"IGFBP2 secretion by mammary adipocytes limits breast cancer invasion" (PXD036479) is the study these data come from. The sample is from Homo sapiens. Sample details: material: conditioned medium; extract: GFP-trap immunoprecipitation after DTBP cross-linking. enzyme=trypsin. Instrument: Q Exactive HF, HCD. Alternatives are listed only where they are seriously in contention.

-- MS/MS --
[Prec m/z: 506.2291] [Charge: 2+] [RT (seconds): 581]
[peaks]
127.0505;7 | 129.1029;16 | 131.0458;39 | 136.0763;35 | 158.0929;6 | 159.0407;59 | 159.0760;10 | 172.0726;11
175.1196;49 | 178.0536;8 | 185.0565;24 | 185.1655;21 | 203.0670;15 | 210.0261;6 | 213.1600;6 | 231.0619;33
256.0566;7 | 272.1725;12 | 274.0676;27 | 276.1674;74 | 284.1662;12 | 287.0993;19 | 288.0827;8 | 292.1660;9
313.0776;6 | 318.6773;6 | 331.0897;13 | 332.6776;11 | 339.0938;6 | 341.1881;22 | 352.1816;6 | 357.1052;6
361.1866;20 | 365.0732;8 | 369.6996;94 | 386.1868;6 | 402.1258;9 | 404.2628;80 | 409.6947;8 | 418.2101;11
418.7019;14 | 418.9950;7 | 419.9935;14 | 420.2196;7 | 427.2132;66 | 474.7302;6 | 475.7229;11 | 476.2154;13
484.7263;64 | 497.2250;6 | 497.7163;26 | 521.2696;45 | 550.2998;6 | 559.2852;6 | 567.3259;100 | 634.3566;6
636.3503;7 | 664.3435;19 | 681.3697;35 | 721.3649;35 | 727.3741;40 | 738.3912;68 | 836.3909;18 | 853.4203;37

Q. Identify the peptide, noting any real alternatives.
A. (carb)-DDGNYKTR (prob. 90%)

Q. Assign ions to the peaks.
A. 131.05 (a1+), 136.08 (imm Y), 158.09 (y1-NH3+), 159.04 (b1+), 172.07 (int(GN)), 175.12 (y1+), 256.06 (b2-H2O+), 274.07 (b2+), 276.17 (y2+), 284.17 (y4++), 287.10 (int(DGN)), 292.17 (int(YK)), 313.08 (b3-H2O+), 331.09 (b3+), 332.68 (y5-NH3++), 341.19 (y5++), 361.19 (y6-NH3++), 369.70 (y6++), 404.26 (y3+), 418.21 (y7-H2O++), 418.70 (y7-NH3++), 427.21 (y7++), 497.23 (precursor-H2O++), 497.72 (precursor-NH3++), 550.30 (y4-NH3+), 567.33 (y4+), 664.34 (y5-NH3+), 681.37 (y5+), 721.36 (y6-NH3+), 738.39 (y6+), 836.39 (y7-NH3+), 853.42 (y7+)

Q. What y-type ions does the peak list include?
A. y1, y2, y3, y4, y5, y6 and y7.

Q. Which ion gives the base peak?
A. m/z 567.3259, ion y4+, the last 4 residues (YKTR), charge 1+.